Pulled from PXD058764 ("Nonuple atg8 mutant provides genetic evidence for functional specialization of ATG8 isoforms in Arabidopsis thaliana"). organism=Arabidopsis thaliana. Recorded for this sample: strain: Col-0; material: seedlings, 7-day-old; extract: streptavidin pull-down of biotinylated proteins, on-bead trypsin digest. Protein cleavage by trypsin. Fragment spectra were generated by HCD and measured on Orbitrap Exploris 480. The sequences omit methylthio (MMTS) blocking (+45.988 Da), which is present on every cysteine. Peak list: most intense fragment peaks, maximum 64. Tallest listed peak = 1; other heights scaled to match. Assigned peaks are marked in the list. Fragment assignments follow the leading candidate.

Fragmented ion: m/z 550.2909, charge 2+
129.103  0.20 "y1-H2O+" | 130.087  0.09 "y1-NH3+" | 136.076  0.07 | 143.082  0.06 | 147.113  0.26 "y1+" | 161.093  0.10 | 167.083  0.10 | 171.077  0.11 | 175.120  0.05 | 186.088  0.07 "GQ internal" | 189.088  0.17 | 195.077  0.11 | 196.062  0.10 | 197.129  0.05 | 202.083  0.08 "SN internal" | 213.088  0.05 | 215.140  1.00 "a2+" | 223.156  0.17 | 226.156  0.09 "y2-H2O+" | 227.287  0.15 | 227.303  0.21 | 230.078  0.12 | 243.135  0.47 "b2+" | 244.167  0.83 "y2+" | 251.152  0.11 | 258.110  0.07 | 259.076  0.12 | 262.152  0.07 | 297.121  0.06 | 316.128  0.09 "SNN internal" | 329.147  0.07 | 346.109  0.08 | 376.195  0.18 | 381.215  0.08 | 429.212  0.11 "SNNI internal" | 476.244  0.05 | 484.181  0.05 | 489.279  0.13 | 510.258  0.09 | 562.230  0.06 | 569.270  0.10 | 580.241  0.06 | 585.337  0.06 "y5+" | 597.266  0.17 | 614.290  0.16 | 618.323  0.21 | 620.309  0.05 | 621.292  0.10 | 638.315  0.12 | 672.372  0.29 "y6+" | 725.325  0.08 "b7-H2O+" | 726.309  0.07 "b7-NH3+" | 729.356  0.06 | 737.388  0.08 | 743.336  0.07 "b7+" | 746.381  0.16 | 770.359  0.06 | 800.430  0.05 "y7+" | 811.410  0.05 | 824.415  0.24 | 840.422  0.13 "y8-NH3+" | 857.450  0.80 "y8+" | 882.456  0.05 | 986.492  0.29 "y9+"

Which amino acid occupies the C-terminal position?
K, lysine.

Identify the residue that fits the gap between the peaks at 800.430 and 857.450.
gap=57.020; residue=glycine (G); residue mass=57.021

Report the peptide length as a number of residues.
It has 10 residues.

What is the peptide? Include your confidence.
LEGQSNNIPK [high, 99%]

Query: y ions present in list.
y1, y2, y5, y6, y7, y8 and y9.